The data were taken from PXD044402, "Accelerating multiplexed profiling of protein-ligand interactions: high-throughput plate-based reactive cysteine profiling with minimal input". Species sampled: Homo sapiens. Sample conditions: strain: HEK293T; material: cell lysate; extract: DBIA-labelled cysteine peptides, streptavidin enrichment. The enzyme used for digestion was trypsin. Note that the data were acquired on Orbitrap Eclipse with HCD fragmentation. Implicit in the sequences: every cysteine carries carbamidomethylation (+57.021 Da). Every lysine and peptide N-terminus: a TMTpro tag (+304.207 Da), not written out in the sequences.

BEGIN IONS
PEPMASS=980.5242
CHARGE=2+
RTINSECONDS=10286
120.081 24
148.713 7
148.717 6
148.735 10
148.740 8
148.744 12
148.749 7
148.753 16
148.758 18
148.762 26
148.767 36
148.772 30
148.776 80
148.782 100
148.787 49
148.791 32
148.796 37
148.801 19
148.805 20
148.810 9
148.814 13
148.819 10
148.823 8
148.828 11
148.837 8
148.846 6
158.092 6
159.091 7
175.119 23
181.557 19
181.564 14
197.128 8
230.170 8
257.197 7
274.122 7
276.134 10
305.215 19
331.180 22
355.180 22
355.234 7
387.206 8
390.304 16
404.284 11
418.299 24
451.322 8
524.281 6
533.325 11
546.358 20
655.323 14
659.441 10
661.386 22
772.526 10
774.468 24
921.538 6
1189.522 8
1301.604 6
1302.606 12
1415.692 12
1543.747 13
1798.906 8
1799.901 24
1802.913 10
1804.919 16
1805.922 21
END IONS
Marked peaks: 175.119 [y1 +R]; 524.281 [y4 +TFT]; 655.323 [y5 +M]; 1301.604 [y10]; 418.299 [b1 +I]; 546.358 [b2 +Q]; 659.441 [b3 +L]; 772.526 [b4 +L]; 158.092 [y1-NH3]; 390.304 [a1]; 120.081 [F immonium]; 305.215 [cleaved tag]
Peptide candidates:
1. IQLLCLMEMTFTR	good
Molecular formula: C80[13C]7H147N19[15N]2O23S3
Monoisotopic mass: 1959.0316 Da
Precursor mass error: +1.1 ppm
Explained intensity: 16%
Neutral mass: 1959.034 Da
Residues whose order the peaks leave open: C5-E8, T10-T12